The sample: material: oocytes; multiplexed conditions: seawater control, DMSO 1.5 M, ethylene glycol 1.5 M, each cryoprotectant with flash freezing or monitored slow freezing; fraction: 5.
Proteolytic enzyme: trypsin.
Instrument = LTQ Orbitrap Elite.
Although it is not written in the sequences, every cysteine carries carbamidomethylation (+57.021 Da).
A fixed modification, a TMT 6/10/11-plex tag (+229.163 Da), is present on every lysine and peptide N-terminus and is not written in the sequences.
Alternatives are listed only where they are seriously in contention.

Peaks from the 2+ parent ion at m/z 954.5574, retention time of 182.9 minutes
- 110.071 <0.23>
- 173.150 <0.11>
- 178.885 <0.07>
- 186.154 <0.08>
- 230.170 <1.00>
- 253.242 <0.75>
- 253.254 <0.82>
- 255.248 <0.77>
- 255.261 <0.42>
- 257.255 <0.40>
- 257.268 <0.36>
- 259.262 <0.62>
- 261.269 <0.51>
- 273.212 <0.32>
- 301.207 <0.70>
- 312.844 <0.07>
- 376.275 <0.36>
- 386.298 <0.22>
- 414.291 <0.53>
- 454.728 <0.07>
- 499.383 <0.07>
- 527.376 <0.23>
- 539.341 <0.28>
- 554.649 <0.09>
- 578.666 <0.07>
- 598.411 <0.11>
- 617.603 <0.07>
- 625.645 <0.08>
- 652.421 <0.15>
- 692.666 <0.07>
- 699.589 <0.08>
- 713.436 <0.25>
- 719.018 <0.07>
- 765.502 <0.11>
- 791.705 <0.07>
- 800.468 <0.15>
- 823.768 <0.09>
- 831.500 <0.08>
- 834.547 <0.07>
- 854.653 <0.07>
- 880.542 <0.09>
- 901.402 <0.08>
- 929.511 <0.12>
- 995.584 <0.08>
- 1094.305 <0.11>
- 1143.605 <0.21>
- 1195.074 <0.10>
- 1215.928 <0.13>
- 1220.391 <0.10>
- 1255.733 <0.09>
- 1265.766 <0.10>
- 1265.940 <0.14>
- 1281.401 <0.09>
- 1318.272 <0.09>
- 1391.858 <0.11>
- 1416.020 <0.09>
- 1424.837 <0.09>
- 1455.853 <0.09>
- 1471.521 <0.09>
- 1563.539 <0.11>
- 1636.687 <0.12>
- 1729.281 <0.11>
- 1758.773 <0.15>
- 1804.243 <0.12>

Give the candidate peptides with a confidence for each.
ALIADSLDDILYK
Estimated confidence: 0.99

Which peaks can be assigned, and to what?
ion	m/z
y1	376.275
y2	539.341
y3	652.421
y4	765.502
y5	880.542
b1	301.207
b2	414.291
b3	527.376
b4	598.411
b5	713.436
b6	800.468
b9	1143.605
a1	273.212
a2	386.298
a3	499.383
tag ion	230.170

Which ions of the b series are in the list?
b1, b2, b3, b4, b5, b6 and b9.